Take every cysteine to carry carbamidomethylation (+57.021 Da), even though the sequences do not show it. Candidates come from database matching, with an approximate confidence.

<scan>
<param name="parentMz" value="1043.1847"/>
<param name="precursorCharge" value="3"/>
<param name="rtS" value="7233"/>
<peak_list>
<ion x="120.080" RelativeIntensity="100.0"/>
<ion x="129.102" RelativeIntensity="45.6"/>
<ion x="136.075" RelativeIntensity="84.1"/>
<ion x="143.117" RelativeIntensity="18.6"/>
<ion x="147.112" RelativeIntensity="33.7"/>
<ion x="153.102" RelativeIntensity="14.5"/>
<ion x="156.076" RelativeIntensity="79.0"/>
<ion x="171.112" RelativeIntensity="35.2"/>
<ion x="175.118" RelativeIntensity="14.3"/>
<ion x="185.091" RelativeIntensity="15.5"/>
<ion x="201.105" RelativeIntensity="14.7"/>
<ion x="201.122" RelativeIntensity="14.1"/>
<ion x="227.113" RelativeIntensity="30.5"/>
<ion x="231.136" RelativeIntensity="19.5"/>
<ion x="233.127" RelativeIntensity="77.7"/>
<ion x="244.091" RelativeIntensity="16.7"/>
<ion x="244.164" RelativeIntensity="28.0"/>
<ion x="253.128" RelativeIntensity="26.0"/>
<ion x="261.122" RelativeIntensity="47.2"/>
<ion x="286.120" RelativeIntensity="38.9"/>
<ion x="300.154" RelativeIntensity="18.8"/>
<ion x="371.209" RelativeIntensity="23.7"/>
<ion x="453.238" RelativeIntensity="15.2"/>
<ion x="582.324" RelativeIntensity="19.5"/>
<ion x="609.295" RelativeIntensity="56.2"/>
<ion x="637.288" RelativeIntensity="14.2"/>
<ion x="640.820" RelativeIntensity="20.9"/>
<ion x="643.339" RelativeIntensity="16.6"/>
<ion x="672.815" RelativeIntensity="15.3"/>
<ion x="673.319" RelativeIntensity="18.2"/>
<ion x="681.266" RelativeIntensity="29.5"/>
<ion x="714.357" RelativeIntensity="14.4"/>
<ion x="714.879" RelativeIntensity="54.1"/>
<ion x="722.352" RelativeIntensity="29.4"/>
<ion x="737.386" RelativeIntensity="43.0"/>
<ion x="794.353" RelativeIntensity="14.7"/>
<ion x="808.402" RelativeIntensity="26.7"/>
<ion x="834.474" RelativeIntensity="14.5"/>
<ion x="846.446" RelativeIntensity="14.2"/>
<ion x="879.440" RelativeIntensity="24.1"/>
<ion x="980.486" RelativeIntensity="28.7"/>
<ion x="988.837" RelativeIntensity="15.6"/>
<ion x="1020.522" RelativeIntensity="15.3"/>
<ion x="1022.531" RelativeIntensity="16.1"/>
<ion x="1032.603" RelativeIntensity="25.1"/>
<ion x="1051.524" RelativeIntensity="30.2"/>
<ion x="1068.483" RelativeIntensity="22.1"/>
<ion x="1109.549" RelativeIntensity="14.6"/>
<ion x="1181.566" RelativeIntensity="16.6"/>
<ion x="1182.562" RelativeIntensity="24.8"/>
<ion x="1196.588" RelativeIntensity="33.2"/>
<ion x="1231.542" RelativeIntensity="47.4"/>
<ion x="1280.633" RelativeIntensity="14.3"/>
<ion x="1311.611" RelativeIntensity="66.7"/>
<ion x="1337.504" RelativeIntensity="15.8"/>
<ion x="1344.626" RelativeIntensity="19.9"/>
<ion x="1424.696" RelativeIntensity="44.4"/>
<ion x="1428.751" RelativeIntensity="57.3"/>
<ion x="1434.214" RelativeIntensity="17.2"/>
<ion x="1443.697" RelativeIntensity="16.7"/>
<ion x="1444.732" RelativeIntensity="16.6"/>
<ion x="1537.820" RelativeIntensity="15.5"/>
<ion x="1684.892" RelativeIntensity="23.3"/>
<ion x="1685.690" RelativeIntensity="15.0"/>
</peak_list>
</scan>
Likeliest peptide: YPPSVVESDAADIVFLIDSSDAVKPDGIAH
Confidence in the match: probable
Modified residues: none
Chemical formula: C140H215N33O48
Explained intensity: 49%
Bonds covered: 14 of 29
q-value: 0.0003
Source protein: Collagen alpha-3(VI) chain (Col6a3, E9PWQ3)
Taxon: Mus musculus
Measured neutral mass: 3126.532 Da
Residues whose order the peaks leave open: Y1-P2, P3-V6, E7-D12, F15-L16, D21-V23, P25-I28
Peaks accounted for: 120.080 Imm-F, 136.075 Imm-Y, 156.076 y1, 233.127 a2, 1311.611 y13, 609.295 y6, 1231.542 b12, 261.122 b2, 1424.696 y14, 737.386 y7, 171.112 int AV, 1196.588 y12, 227.113 y2, 1344.626 b13, 300.154 int ADI, 143.117 int AV-CO, 1434.214 y28++, 1443.697 b14, 643.339 b6, 1022.531 y10, 185.091 int PS, 1109.549 y11

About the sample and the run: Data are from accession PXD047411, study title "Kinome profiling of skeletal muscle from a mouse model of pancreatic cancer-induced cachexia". The material is from Mus musculus. Sample details: strain: C57BL/6J; material: quadriceps muscle; extract: multiplexed kinase inhibitor bead enrichment. Peptides were produced with trypsin as the protease. Note that the data were acquired on Q Exactive HF with HCD fragmentation.